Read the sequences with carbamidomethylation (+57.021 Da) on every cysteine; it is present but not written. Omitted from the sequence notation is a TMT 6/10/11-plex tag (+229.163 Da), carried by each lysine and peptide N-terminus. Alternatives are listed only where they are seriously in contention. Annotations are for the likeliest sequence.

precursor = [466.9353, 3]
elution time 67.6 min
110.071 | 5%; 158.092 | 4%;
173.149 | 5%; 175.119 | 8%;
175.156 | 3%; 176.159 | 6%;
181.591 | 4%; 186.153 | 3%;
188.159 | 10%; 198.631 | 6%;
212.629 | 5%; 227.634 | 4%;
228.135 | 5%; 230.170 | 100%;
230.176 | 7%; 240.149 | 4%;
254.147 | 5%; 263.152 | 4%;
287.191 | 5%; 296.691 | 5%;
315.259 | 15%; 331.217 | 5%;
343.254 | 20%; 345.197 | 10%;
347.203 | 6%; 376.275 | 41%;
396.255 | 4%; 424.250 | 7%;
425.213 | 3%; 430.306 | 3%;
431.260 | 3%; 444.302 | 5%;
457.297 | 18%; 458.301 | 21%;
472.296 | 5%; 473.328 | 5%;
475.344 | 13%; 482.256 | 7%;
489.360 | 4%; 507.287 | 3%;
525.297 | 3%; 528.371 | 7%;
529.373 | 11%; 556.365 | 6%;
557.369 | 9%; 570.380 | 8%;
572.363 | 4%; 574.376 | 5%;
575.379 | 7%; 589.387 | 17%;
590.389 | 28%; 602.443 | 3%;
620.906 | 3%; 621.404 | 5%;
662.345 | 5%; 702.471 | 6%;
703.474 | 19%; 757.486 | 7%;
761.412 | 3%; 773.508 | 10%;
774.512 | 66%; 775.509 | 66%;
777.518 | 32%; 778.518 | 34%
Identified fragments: tag ion = 230.170, y1 = 175.119, b2 = 424.250, y3 = 347.203, imm(H) = 110.071, b3-H2O^2+ = 254.147, b2^2+ = 212.629, y6 = 662.345, b1 = 287.191, b3^2+ = 263.152, y1-NH3 = 158.092, a2 = 396.255, y7 = 761.412, b3 = 525.297, b3-H2O = 507.287
Assignment: GHTLVSLDTAR [fairly confident]
Calculated mass: 1397.7830 Da
Intensity explained: 22%
Bond coverage: 7 of 10
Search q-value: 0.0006
Precursor neutral mass: 1397.784 Da
Order taken from the database: S6-D8, T9-A10

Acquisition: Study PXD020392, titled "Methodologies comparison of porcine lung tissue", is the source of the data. Organism(s): Sus scrofa domesticus. Conditions of this sample: material: lung tissue; tmt mix: control and hydrogen sulfide inhalation lung samples; fraction: fraction 4. Digestion: trypsin. Spectra from Orbitrap Fusion Lumos, fragmentation method HCD.